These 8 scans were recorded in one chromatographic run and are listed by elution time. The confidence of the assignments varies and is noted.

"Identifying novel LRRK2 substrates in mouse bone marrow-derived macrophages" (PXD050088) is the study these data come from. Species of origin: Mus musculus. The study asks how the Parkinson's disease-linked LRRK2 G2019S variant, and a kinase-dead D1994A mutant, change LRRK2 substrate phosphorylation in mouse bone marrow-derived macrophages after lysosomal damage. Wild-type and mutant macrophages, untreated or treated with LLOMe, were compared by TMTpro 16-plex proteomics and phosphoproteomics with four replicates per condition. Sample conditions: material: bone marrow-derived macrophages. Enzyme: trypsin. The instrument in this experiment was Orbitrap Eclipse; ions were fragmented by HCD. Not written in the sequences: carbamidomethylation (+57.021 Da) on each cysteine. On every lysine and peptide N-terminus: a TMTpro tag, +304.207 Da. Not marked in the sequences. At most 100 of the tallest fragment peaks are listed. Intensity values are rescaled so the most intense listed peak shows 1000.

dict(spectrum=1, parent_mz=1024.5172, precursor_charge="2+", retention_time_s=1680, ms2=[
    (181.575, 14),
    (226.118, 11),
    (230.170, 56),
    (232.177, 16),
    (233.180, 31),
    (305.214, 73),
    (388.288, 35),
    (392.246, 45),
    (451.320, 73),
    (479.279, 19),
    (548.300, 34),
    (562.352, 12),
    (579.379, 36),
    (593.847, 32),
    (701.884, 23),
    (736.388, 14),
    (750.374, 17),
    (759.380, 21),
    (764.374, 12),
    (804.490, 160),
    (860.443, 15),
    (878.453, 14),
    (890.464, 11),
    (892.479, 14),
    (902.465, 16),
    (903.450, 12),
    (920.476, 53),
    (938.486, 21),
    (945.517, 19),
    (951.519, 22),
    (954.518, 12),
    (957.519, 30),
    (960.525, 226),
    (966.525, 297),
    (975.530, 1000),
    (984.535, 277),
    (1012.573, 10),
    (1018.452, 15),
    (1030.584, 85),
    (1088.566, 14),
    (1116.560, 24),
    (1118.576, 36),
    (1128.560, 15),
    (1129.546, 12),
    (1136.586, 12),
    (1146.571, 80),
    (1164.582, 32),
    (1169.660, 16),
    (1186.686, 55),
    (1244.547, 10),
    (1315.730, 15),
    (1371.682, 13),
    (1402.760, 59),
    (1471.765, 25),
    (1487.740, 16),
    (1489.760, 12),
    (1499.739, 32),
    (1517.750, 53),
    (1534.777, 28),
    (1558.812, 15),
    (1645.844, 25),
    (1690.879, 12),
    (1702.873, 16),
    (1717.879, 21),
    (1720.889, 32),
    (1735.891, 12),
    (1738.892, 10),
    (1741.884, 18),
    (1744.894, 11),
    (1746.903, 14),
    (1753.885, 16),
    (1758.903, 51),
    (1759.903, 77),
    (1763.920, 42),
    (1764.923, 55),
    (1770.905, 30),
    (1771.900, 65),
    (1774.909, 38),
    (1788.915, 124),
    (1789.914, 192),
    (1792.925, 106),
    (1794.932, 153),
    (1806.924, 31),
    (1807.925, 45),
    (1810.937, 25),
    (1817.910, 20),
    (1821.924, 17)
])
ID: SSS(ph)SERPEPQQK
Match confidence: secure
Mods: phosphorylation on S3 | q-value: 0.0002
Annotated peaks:
m/z 451.320: y1
m/z 579.379: y2
m/z 804.490: y4
m/z 1030.584: y6
m/z 1186.686: y7
m/z 593.847: y7^2
m/z 1315.730: y8
m/z 1402.760: y9
m/z 701.884: y9^2
m/z 392.246: b1
m/z 479.279: b2
m/z 1018.452: b6
m/z 1244.547: b8
m/z 562.352: y2-NH3
m/z 1012.573: y6-H2O
m/z 1169.660: y7-NH3
m/z 736.388: y10-H3PO4^2
m/z 1558.812: y11-H3PO4
m/z 548.300: b3-H3PO4
m/z 764.374: b5-H3PO4
m/z 920.476: b6-H3PO4
m/z 1146.571: b8-H3PO4
m/z 1371.682: b10-H3PO4
m/z 1499.739: b11-H3PO4
m/z 750.374: b11-H3PO4^2
m/z 975.530: parent-H3PO4^2
m/z 226.118: int(PQ)
m/z 305.214: intact tag

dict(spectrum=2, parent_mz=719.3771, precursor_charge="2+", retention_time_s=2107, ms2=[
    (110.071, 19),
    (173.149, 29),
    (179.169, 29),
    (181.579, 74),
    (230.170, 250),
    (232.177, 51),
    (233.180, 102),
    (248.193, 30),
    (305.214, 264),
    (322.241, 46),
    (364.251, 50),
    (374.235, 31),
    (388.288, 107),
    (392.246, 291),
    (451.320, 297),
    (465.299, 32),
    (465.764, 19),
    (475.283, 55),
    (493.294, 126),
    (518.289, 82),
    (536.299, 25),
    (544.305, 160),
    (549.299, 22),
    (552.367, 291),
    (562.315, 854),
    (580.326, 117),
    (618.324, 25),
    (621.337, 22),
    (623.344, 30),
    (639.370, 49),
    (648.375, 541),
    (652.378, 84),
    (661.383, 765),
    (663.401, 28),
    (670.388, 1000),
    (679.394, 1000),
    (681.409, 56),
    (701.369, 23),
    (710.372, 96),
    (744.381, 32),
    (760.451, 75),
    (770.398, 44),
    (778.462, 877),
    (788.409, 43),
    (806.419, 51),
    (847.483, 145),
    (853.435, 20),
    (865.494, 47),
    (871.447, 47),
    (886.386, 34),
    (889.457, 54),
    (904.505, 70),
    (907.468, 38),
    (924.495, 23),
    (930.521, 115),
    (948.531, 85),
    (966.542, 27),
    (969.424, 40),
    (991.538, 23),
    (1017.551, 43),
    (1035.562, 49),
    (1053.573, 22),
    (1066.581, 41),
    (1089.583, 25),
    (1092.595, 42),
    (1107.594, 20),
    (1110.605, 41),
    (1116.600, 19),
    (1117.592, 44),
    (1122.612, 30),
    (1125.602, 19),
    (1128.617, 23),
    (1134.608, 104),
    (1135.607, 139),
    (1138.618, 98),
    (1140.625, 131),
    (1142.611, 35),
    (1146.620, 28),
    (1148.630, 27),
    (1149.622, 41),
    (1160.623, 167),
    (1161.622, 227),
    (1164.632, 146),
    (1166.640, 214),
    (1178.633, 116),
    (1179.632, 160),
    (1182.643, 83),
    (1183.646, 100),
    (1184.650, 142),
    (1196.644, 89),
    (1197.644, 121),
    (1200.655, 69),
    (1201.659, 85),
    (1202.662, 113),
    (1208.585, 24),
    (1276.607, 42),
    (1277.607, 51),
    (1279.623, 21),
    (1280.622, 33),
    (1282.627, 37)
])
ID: STS(ph)PETK
Match confidence: secure
Mods: phosphorylation on S3 | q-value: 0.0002
Annotated peaks:
m/z 451.320: y1
m/z 552.367: y2
m/z 681.409: y3
m/z 778.462: y4
m/z 392.246: b1
m/z 493.294: b2
m/z 886.386: b5
m/z 663.401: y3-H2O
m/z 760.451: y4-H2O
m/z 847.483: y5-H3PO4
m/z 948.531: y6-H3PO4
m/z 475.283: b2-H2O
m/z 562.315: b3-H3PO4
m/z 788.409: b5-H3PO4
m/z 889.457: b6-H3PO4
m/z 969.424: b6-H2O
m/z 364.251: a1
m/z 465.299: a2
m/z 670.388: parent-H3PO4^2
m/z 710.372: parent-H2O^2
m/z 305.214: intact tag

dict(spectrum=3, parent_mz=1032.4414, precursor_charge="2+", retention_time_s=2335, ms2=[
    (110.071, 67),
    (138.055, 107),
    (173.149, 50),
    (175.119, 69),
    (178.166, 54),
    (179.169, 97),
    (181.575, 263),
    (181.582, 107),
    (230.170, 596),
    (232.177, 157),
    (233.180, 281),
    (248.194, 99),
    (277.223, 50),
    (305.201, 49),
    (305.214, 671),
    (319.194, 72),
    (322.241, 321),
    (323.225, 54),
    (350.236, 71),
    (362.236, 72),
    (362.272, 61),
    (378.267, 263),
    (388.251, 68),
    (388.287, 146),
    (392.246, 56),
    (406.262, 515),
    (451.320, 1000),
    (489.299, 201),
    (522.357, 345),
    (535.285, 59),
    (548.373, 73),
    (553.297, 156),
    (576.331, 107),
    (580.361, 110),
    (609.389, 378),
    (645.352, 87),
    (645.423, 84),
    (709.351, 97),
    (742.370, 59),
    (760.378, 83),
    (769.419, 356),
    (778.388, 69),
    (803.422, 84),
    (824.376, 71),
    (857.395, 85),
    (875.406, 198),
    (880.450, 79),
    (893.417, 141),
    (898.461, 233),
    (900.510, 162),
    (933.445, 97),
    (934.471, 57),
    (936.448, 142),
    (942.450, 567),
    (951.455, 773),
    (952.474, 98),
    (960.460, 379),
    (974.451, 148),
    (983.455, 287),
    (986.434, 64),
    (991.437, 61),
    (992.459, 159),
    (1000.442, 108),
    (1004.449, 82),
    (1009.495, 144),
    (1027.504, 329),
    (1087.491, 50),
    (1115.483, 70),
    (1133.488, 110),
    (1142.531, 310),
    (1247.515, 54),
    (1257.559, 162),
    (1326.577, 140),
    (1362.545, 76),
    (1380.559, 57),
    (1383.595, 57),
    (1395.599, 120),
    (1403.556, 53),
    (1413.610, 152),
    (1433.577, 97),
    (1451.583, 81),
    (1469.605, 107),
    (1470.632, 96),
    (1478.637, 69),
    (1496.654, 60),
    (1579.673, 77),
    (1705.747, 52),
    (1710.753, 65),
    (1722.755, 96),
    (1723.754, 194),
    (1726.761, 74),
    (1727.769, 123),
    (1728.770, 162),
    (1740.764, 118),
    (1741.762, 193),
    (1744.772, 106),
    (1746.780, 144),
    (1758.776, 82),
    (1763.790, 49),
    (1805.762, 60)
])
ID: TM(ox)SS(ph)DDEECSAK
Match confidence: probable
Other candidates: TM(ox)S(ph)SDDEECSAK [outside chance]
The peaks do not settle the modification site.
Mods: oxidation on M2 and phosphorylation on S4
Annotated peaks (first sequence):
m/z 451.320: y1
m/z 522.357: y2
m/z 609.389: y3
m/z 769.419: y4
m/z 898.461: y5
m/z 1027.504: y6
m/z 1142.531: y7
m/z 1257.559: y8
m/z 406.262: b1
m/z 553.297: b2
m/z 880.450: y5-H2O
m/z 1009.495: y6-H2O
m/z 1326.577: y9-H3PO4
m/z 1413.610: y10-H3PO4
m/z 489.299: b2-CH4SO
m/z 535.285: b2-H2O
m/z 576.331: b3-CH4SO
m/z 709.351: b4-H3PO4
m/z 824.376: b5-H3PO4
m/z 378.267: a1
m/z 983.455: parent-H3PO4^2
m/z 1000.442: parent-CH4SO^2
m/z 305.214: intact tag

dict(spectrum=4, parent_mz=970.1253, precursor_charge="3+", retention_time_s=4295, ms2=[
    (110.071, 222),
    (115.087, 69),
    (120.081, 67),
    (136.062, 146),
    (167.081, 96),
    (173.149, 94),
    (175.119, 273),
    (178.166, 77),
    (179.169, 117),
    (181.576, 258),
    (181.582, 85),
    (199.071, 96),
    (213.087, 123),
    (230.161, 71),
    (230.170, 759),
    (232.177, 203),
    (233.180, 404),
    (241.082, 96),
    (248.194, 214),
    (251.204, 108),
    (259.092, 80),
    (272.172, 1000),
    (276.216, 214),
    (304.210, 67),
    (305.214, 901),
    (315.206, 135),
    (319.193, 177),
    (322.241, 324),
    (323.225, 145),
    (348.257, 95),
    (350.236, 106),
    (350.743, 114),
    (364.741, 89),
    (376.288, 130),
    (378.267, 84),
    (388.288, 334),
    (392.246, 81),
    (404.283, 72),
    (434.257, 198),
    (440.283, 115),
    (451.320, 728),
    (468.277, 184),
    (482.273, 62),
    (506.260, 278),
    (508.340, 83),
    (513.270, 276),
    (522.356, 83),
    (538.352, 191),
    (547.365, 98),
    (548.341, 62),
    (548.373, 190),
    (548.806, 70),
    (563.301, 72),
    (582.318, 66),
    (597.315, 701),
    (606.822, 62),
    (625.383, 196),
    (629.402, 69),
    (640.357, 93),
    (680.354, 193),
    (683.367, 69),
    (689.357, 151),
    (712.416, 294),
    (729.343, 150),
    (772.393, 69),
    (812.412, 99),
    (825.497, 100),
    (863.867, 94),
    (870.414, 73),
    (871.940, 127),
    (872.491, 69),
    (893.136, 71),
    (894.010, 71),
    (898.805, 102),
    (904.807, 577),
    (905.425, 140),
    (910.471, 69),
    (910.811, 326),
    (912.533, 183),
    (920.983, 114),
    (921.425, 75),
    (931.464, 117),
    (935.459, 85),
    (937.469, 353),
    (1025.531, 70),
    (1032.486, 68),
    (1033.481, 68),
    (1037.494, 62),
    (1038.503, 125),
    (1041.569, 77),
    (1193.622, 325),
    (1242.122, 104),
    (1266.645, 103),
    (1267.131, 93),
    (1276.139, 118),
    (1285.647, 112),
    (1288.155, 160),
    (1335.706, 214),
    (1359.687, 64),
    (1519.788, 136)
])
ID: YNTEGRVS(ph)PS(ph)PSQESLSSSK
Match confidence: favoured
Other candidates: YNTEGRVS(ph)PSPS(ph)QESLSSSK [outside chance]
The peaks do not settle the modification site.
Annotated peaks (first sequence):
m/z 451.320: y1
m/z 538.352: y2
m/z 625.383: y3
m/z 712.416: y4
m/z 825.497: y5
m/z 912.533: y6
m/z 1041.569: y7
m/z 468.277: b1
m/z 582.318: b2
m/z 683.367: b3
m/z 812.412: b4
m/z 1025.531: b6
m/z 513.270: b6^2
m/z 1335.706: y10-H2O
m/z 1519.788: y12-H3PO4
m/z 1193.622: b8-H3PO4
m/z 597.315: b8-H3PO4^2
m/z 729.343: b10-H3PO4^2
m/z 440.283: a1
m/z 937.469: parent-H3PO4^3
m/z 305.214: intact tag

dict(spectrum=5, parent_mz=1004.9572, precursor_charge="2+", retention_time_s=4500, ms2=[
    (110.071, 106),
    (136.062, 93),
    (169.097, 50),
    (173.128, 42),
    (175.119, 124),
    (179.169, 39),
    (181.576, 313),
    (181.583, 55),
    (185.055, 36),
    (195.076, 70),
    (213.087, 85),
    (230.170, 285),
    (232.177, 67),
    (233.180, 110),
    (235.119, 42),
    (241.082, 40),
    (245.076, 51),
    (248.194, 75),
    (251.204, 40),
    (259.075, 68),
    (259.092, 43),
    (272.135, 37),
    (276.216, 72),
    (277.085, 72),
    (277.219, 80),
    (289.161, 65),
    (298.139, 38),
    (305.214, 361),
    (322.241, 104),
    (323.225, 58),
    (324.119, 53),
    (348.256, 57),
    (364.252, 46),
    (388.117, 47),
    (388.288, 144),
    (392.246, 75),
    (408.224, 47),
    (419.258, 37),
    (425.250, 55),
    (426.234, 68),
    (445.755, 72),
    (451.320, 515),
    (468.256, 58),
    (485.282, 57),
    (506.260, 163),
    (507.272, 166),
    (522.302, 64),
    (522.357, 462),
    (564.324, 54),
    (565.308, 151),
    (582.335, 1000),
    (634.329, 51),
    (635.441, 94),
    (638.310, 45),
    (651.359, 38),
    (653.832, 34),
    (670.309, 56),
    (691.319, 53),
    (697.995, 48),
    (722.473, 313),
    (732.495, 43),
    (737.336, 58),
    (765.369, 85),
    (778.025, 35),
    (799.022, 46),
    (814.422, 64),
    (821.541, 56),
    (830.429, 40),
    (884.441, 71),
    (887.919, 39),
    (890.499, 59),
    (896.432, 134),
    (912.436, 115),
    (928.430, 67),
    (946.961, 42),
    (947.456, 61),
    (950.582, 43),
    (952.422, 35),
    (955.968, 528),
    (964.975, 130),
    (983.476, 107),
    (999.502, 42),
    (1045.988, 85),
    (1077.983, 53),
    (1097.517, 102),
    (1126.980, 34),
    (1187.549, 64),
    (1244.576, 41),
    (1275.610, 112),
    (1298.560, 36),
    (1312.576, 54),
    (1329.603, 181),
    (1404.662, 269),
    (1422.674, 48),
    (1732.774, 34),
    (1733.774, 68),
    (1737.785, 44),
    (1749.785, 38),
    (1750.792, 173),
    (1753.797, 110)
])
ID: SDGSNFANYS(ph)PPVNR
Match confidence: secure
Mods: phosphorylation on S10
Annotated peaks:
m/z 175.119: y1
m/z 289.161: y2
m/z 485.282: y4
m/z 582.335: y5
m/z 392.246: b1
m/z 507.272: b2
m/z 765.369: b5
m/z 912.436: b6
m/z 983.476: b7
m/z 1097.517: b8
m/z 272.135: y2-NH3
m/z 468.256: y4-NH3
m/z 565.308: y5-NH3
m/z 651.359: y6-H3PO4
m/z 814.422: y7-H3PO4
m/z 999.502: y9-H3PO4
m/z 1404.662: y13-H3PO4
m/z 1329.603: b10-H3PO4
m/z 364.252: a1
m/z 884.441: a6
m/z 955.968: parent-H3PO4^2
m/z 408.224: int(PPVN)
m/z 305.214: intact tag

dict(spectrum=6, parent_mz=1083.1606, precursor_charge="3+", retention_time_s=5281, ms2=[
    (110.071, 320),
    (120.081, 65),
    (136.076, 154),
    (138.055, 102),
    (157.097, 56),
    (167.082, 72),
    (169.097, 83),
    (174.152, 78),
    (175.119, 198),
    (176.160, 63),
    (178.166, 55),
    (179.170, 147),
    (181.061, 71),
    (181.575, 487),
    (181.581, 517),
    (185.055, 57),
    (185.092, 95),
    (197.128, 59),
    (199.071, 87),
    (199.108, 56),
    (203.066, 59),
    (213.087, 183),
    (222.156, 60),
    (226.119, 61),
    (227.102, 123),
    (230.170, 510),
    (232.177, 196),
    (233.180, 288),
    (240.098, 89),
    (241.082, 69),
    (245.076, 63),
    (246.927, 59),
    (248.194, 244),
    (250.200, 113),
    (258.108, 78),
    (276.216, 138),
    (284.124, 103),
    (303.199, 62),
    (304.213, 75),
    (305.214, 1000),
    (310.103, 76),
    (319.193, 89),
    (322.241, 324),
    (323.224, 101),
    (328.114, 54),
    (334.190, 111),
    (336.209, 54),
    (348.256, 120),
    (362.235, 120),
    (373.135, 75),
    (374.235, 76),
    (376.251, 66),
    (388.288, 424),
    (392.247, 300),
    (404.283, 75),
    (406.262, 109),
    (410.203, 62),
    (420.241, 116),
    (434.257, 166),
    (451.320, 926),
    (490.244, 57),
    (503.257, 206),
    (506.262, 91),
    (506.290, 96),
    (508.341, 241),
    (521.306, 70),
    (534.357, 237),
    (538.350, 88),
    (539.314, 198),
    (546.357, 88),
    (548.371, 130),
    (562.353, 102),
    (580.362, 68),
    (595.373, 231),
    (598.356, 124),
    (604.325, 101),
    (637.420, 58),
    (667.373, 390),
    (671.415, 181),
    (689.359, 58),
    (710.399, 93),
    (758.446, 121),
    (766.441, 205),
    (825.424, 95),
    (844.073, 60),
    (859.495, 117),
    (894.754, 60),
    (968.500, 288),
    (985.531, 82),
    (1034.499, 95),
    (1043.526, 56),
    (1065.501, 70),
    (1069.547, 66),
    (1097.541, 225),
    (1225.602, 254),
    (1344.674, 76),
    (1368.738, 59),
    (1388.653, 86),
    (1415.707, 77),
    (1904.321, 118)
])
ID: SFQVSDEQYPDATDEDLTS(ph)HM(ox)K
Match confidence: uncertain
Other candidates: SFQVSDEQYPDATDEDLT(ph)SHM(ox)K [outside chance]; SFQVSDEQYPDAT(ph)DEDLTSHM(ox)K [outside chance]; SFQVSDEQY(ph)PDATDEDLTSHM(ox)K [outside chance]
The peaks do not settle the modification site.
Annotated peaks (first sequence):
m/z 451.320: y1
m/z 598.356: y2
m/z 392.247: b1
m/z 539.314: b2
m/z 667.373: b3
m/z 766.441: b4
m/z 968.500: b6
m/z 1097.541: b7
m/z 1225.602: b8
m/z 1388.653: b9
m/z 534.357: y2-CH4SO
m/z 671.415: y3-CH4SO
m/z 521.306: b2-H2O
m/z 1069.547: a7
m/z 284.124: int(PDA)
m/z 373.135: int(DEQ)
m/z 110.071: imm H
m/z 120.081: imm F
m/z 136.076: imm Y
m/z 305.214: intact tag

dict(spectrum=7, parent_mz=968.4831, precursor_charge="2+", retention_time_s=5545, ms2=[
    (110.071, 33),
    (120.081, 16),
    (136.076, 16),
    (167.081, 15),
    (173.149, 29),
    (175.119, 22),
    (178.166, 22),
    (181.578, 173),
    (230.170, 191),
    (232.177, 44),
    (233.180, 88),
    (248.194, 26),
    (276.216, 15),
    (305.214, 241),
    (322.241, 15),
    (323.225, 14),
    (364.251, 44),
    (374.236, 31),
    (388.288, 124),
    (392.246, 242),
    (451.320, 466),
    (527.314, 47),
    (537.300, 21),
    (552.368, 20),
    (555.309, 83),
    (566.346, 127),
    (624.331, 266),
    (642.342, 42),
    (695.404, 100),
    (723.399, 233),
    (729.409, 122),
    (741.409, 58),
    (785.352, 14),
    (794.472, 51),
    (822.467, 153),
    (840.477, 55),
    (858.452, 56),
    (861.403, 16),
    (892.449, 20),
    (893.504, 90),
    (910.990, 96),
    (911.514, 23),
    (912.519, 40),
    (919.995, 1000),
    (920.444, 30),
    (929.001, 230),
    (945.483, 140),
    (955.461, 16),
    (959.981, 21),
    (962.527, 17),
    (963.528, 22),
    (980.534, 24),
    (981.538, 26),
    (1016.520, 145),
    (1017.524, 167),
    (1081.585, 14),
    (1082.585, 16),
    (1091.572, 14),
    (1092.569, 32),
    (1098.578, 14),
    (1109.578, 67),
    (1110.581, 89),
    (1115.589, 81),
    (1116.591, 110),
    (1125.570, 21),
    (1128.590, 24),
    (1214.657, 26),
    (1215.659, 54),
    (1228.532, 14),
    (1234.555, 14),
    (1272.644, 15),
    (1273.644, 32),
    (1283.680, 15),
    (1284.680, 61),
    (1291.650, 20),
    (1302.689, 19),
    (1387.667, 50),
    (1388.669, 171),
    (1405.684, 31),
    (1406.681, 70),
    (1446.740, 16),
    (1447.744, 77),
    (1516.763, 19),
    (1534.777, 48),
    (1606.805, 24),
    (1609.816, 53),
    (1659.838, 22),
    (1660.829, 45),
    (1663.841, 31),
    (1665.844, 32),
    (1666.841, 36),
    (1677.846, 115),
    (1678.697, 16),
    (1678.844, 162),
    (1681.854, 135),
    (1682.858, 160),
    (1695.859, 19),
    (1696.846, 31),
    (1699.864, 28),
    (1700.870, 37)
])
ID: SYS(ph)VVASEYDK
Match confidence: secure
Mods: phosphorylation on S3 | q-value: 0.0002
Annotated peaks:
m/z 451.320: y1
m/z 566.346: y2
m/z 729.409: y3
m/z 858.452: y4
m/z 945.483: y5
m/z 1016.520: y6
m/z 1115.589: y7
m/z 1214.657: y8
m/z 392.246: b1
m/z 555.309: b2
m/z 920.444: b5
m/z 1283.680: y9-H3PO4
m/z 642.342: y9-H3PO4^2
m/z 1446.740: y10-H3PO4
m/z 537.300: b2-H2O
m/z 624.331: b3-H3PO4
m/z 723.399: b4-H3PO4
m/z 822.467: b5-H3PO4
m/z 893.504: b6-H3PO4
m/z 980.534: b7-H3PO4
m/z 1109.578: b8-H3PO4
m/z 1272.644: b9-H3PO4
m/z 1387.667: b10-H3PO4
m/z 364.251: a1
m/z 527.314: a2
m/z 892.449: a5
m/z 136.076: imm Y
m/z 305.214: intact tag
m/z 981.538: b7-H3PO4+i
m/z 1017.524: y6+i
m/z 1110.581: b8-H3PO4+i
m/z 1116.591: y7+i

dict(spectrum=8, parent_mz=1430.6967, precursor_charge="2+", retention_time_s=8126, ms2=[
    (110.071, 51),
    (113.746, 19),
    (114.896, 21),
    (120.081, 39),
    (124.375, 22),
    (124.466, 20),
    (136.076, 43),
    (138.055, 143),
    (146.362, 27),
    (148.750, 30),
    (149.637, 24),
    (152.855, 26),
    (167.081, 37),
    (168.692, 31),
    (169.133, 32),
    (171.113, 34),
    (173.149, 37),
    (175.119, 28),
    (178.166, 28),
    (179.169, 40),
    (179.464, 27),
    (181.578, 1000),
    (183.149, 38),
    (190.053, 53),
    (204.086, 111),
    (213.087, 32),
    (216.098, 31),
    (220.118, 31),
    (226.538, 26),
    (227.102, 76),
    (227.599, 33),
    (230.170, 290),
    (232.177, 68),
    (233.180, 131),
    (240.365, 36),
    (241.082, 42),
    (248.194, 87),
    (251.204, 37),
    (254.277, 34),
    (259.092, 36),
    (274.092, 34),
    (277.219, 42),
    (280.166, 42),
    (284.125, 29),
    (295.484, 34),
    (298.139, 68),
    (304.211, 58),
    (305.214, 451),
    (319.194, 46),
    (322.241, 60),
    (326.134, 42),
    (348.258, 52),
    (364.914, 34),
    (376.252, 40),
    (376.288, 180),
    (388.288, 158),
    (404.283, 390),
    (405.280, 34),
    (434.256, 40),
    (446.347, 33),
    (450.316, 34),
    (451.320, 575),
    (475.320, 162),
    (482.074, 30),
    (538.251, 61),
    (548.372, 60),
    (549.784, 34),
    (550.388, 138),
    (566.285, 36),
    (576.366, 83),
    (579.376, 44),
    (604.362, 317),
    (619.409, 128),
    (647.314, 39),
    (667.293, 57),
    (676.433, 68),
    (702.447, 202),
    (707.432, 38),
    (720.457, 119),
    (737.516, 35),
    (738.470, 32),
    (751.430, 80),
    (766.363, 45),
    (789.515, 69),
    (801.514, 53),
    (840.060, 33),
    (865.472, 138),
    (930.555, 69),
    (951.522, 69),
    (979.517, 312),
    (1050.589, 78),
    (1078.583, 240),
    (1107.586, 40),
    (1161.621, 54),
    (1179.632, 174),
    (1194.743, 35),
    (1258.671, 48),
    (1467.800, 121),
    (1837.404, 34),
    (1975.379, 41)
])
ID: VAEFNNVTPLS(ph)EEEVTS(ph)VK
Match confidence: probable
Other candidates: VAEFNNVT(ph)PLSEEEVTS(ph)VK [outside chance]
The peaks do not settle the modification site.
Mods: phosphorylation on S11 and phosphorylation on S17
Annotated peaks (first sequence):
m/z 451.320: y1
m/z 550.388: y2
m/z 404.283: b1
m/z 475.320: b2
m/z 604.362: b3
m/z 751.430: b4
m/z 865.472: b5
m/z 979.517: b6
m/z 1078.583: b7
m/z 1179.632: b8
m/z 619.409: y3-H3PO4
m/z 720.457: y4-H3PO4
m/z 1161.621: b8-H2O
m/z 1258.671: b9-H2O
m/z 376.288: a1
m/z 576.366: a3
m/z 951.522: a6
m/z 1050.589: a7
m/z 120.081: imm F
m/z 305.214: intact tag